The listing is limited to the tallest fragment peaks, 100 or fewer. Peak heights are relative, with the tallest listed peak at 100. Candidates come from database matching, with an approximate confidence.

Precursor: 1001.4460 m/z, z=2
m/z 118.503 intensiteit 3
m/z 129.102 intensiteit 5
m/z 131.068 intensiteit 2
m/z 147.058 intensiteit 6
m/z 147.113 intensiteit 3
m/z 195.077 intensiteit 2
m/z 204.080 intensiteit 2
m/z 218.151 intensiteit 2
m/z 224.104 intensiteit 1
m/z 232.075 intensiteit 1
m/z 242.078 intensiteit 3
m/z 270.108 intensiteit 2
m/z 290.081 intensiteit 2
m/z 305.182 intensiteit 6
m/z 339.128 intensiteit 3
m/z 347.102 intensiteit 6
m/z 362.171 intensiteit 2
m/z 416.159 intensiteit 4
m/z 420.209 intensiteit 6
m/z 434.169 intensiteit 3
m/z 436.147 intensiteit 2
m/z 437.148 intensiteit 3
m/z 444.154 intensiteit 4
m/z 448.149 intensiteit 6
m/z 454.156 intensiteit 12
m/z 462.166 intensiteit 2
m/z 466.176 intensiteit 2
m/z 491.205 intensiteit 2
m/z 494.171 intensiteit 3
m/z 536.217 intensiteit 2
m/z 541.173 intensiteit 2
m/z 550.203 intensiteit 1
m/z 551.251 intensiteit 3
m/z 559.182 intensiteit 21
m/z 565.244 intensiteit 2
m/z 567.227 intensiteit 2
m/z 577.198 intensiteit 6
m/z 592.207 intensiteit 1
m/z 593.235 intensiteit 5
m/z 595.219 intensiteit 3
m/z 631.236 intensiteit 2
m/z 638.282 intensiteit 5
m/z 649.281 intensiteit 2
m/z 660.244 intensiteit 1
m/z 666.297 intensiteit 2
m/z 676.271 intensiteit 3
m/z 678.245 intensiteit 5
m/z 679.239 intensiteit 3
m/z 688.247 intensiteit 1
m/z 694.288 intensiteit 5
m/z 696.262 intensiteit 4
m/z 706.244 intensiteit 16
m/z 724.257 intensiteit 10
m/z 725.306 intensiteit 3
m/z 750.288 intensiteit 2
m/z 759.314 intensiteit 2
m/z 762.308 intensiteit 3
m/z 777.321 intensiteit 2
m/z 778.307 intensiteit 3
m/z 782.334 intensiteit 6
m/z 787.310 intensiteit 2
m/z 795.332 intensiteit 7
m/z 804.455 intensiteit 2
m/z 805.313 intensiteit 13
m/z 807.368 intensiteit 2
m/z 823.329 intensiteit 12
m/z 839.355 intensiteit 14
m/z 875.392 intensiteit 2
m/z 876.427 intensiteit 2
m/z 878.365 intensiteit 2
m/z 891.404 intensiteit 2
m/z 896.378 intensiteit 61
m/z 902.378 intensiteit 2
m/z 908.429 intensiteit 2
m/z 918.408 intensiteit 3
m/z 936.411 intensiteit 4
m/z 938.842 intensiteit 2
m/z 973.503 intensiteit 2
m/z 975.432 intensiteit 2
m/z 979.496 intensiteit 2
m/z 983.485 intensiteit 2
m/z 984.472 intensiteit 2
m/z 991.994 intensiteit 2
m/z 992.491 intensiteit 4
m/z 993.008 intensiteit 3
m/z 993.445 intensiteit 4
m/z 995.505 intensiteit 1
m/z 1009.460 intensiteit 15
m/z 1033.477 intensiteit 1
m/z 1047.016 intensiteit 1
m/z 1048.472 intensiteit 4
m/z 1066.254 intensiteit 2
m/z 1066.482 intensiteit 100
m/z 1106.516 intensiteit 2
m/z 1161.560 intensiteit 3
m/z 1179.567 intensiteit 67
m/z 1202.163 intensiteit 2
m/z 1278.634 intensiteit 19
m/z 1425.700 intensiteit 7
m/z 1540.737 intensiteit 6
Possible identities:
#1 ETGC(pam)DFVIGLGGGSSMDSAK (fair, 75%)
#2 another sequence or form (speculative, 25%)
Annotation: y12 at 1066.48, y13 at 1179.57, y10 at 896.38, b5-H2O at 559.18, y14 at 1278.63, b6-H2O at 706.24, y11 at 1009.46, y9 at 839.36, b7-H2O at 805.31, b7 at 823.33, b6 at 724.26, y15 at 1425.70, a7 at 795.33, b5 at 577.20, y8 at 782.33, y16 at 1540.74, int. TGC(pam)D at 448.15, y3 at 305.18, int. GC(pam)D at 347.10, y4 at 420.21, y1-H2O at 129.10, y6 at 638.28, y12-H2O at 1048.47, b9 at 993.45, b8 at 936.41, a6 at 696.26, b4-H2O at 444.15, int. C(pam)DF at 437.15, y5 at 551.25, y7 at 725.31, b8-H2O at 918.41, int. GC(pam)DF at 494.17, y1 at 147.11, y13-H2O at 1161.56, a4 at 434.17, y10-H2O at 878.37, b9-H2O at 975.43, b10 at 1106.52, int. C(pam)D at 290.08, int. DFV at 362.17, b3-H2O at 270.11, int. C(pam)DFV at 536.22, b4 at 462.17, y2 at 218.15, int. GC(pam)-CO at 204.08, int. GC(pam) at 232.08

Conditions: This one is from Akkermansia muciniphila ATCC BAA-835. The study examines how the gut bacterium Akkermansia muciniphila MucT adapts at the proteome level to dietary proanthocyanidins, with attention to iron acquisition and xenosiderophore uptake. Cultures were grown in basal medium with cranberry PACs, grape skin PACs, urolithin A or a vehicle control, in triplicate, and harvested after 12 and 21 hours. The proteins were cleaved with trypsin. Fragment spectra were generated by HCD and measured on Orbitrap Exploris 480.